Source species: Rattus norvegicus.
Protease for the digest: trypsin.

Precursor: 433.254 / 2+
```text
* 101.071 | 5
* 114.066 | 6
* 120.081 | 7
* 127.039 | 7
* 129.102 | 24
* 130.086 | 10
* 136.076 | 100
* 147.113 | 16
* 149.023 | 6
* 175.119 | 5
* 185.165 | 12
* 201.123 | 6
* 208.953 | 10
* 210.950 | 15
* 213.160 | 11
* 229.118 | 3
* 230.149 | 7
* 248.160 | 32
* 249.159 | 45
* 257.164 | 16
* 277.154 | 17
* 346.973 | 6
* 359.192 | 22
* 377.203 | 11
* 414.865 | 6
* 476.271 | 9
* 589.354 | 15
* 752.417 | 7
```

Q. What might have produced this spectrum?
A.
#1 LYLVETK (confidence 99%)

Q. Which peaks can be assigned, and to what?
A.
mz,ion
129.102,y1-H2O
130.086,y1-NH3
136.076,immonium Y
147.113,y1
185.165,LV-CO internal
201.123,VE-CO internal
213.160,LV internal
229.118,VE internal
230.149,y2-H2O
248.160,y2
249.159,a2
277.154,b2
359.192,y3-H2O
377.203,y3
476.271,y4
589.354,y5
752.417,y6

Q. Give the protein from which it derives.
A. Low-density lipoprotein receptor-related protein 2 (Lrp2, P98158), residues 480 to 486 (not unique: other genes encoding it, 1).

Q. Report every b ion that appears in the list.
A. b2.

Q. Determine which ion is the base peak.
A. m/z 136.076 is immonium Y: the immonium ion of tyrosine.